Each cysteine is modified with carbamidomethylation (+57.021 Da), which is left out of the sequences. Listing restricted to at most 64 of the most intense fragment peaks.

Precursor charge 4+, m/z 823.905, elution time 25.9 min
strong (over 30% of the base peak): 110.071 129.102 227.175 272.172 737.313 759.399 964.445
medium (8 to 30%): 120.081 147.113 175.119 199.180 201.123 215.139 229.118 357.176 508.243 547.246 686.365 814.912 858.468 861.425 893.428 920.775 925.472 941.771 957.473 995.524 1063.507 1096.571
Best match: KVEISESGDSSFIKGDQM(ox)ELTHVLVENER - 90%
Modified residues: oxidation on M18; Matched intensity: 40%; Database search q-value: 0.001; Precursor neutral mass: 3291.591 Da; Order not shown by the fragments: K1-I4, S5-E6, S7-I13, G15-L20, L24-V25, E26-E28
Peak assignments: 110.07 (imm(H)), 120.08 (imm(F)), 175.12 (y1+), 547.25 (y4+), 686.37 (b6+), 759.40 (y6+), 858.47 (y7+), 861.43 (y15-CH4SO++), 893.43 (y15++), 925.47 (y16-CH4SO++), 941.77 (y25+++), 957.47 (y16++), 995.52 (y8+), 1096.57 (y9+)

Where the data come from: Metaproteomic analysis of biological traces recovered from historical garments to identify proteins from humans, microbes and other organisms. Thirteen textile samples were analysed. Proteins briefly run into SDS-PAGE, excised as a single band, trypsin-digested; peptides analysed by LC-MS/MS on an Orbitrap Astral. Recorded for this sample: material: biological traces on historical clothing; extract: SDS-PAGE single band, trypsin digest. Digestion was done with trypsin. MS instrument: Orbitrap Astral.